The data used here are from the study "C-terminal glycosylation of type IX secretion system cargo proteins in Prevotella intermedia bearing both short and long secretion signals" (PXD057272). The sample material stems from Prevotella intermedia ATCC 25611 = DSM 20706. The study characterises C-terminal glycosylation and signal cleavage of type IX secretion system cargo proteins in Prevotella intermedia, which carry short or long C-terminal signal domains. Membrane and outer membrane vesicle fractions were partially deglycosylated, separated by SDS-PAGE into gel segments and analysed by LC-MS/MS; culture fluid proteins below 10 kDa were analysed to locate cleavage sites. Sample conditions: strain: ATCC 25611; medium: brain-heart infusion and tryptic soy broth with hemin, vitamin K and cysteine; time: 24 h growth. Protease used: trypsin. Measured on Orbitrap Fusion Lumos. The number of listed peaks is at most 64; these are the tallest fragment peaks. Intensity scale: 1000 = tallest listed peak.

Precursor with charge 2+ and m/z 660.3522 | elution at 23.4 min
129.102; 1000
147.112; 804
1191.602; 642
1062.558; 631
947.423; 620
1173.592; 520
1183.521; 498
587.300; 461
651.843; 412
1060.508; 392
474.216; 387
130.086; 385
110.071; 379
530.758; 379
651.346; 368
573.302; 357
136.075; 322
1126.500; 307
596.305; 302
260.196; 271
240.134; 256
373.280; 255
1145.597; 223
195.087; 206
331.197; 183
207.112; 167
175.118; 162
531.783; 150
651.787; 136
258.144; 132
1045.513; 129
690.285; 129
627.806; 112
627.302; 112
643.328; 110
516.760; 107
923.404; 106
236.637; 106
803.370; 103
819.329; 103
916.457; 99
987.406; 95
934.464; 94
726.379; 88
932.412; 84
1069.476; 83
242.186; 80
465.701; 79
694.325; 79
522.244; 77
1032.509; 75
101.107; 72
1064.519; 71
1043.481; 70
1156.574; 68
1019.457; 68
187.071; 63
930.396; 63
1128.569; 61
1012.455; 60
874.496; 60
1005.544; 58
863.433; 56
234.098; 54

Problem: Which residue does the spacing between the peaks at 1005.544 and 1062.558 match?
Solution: Between the peaks lies a gap of 57.014, matching glycine (G), for which the residue mass is 57.021.

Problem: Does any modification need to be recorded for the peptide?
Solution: No.

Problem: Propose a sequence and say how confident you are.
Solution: KEGMTREDLLK
Probability correct: 99%
Other candidates: none

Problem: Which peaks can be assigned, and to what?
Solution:
147.112  y1
260.196  y2
373.280  y3
874.496  y7
1005.544  y8
1062.558  y9
531.783  y9^2
1191.602  y10
596.305  y10^2
258.144  b2
947.423  b8
474.216  b8^2
1060.508  b9
530.758  b9^2
1173.592  b10
587.300  b10^2
129.102  y1-H2O
130.086  y1-NH3
242.186  y2-H2O
240.134  b2-H2O
930.396  b8-NH3
465.701  b8-NH3^2
1043.481  b9-NH3
522.244  b9-NH3^2
1156.574  b10-NH3
101.107  a1
1032.509  a9
1145.597  a10
651.346  precursor-H2O^2
651.843  precursor-NH3^2
187.071  internal EG
Likely interfering peptide: HGGGGGGFGGGGFGSR (2+), giving y1 175.118, b2 195.087, y8 694.325, y12 1012.455, y13 1069.476, y14 1126.500, y15 1183.521